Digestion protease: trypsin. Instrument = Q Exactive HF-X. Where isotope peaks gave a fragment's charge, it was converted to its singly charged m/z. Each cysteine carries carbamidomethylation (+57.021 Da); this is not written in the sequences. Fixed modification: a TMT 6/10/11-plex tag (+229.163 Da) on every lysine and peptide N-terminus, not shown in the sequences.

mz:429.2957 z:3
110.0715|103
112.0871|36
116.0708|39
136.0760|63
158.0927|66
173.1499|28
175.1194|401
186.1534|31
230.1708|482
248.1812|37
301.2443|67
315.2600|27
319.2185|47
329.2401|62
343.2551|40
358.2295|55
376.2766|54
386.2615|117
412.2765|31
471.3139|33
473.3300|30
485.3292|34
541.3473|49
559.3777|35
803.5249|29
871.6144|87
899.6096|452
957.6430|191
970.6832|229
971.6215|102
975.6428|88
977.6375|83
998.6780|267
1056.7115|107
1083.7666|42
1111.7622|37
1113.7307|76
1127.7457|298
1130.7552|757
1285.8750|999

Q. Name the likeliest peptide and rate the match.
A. VGVGKVIR - 98%

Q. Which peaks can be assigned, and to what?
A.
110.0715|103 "unknown"
112.0871|36 "Imm-R-NH3"
116.0708|39 "unknown"
136.0760|63 "unknown"
158.0927|66 "y1-NH3"
173.1499|28 "unknown"
175.1194|401 "y1"
186.1534|31 "unknown"
230.1708|482 "tag ion"
248.1812|37 "unknown"
301.2443|67 "a1"
315.2600|27 "unknown"
319.2185|47 "unknown"
329.2401|62 "b1"
343.2551|40 "unknown"
358.2295|55 "unknown"
376.2766|54 "unknown"
386.2615|117 "b2"
412.2765|31 "unknown"
471.3139|33 "unknown"
473.3300|30 "unknown"
485.3292|34 "b3"
541.3473|49 "unknown"
559.3777|35 "unknown"
803.5249|29 "unknown"
871.6144|87 "a5"
899.6096|452 "b5"
957.6430|191 "y7"
970.6832|229 "a6"
971.6215|102 "unknown"
975.6428|88 "unknown"
977.6375|83 "unknown"
998.6780|267 "b6"
1056.7115|107 "unknown"
1083.7666|42 "a7"
1111.7622|37 "b7"
1113.7307|76 "unknown"
1127.7457|298 "unknown"
1130.7552|757 "unknown"
1285.8750|999 "precursor"

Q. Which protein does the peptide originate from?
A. Peptidyl-prolyl cis-trans isomerase FKBP3 (FKBP3, Q00688), residues 166 to 173.

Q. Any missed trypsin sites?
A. 1 found, after K5.

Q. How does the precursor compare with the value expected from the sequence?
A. theoretical_mz=429.2955; error=+0.4 ppm.